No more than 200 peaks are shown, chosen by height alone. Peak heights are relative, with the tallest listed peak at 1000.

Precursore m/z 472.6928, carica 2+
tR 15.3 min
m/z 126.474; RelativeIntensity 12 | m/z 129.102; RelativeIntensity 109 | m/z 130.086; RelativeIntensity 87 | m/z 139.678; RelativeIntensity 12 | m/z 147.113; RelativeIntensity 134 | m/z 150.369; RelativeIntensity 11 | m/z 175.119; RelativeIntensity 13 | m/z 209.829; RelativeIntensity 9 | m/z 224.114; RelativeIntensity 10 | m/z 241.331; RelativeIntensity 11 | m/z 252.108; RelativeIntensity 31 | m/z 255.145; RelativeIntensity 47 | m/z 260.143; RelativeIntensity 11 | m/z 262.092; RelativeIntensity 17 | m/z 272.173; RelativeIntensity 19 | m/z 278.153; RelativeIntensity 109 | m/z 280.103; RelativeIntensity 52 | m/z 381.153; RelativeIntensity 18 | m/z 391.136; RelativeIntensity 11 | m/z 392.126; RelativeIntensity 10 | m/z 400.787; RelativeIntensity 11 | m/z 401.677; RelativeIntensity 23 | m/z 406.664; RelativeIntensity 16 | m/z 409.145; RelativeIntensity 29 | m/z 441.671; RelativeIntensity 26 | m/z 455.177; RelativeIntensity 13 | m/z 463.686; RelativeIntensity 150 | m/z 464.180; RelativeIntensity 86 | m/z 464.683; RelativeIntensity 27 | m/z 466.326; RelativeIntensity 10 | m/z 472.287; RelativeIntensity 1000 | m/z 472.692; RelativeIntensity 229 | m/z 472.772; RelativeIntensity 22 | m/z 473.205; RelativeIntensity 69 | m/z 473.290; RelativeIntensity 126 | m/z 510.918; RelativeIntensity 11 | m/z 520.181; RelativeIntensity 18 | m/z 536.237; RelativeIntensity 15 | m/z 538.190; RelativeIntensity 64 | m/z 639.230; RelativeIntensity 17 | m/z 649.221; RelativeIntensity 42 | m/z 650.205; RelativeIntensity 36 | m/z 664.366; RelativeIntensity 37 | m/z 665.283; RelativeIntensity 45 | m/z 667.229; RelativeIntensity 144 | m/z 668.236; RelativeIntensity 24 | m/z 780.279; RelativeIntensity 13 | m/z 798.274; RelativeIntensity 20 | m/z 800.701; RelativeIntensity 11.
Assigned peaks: 147.113 y_1 +K; 278.153 y_2 +M; 536.237 y_4 +EE; 665.283 y_5 +E; 401.677 y_6(2+) +H; 280.103 b_2 +[Formyl]-NH; 409.145 b_3 +E; 538.190 b_4 +E; 667.229 b_5 +E; 798.274 b_6 +M; 129.102 y_1-18; 130.086 y_1-17; 260.143 y_2-18; 262.092 b_2-18; 391.136 b_3-18; 392.126 b_3-17; 520.181 b_4-18; 649.221 b_5-18; 650.205 b_5-17; 252.108 a_2; 381.153 a_3; 463.686 precursor-18(2+); 464.180 precursor-17(2+); 472.692 precursor(2+); 464.683 precursor-17(2+)+i; 668.236 b_5+i
Potential peptides: {"[Formyl]-NHEEEMK": 0.90}
Elemental formula: C37H57N11O16S
Monoisotopic mass: 943.3705 Da
Precursor error: +0.5 ppm
Matched intensity: 50%

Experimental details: Sample organism: Homo sapiens. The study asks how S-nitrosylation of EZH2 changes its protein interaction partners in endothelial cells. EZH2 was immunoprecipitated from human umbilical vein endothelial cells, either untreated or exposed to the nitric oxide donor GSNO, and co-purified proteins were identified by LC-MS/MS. Digestion was done with trypsin. The measurements used Orbitrap Exploris 240 as the mass spectrometer and HCD for fragmentation.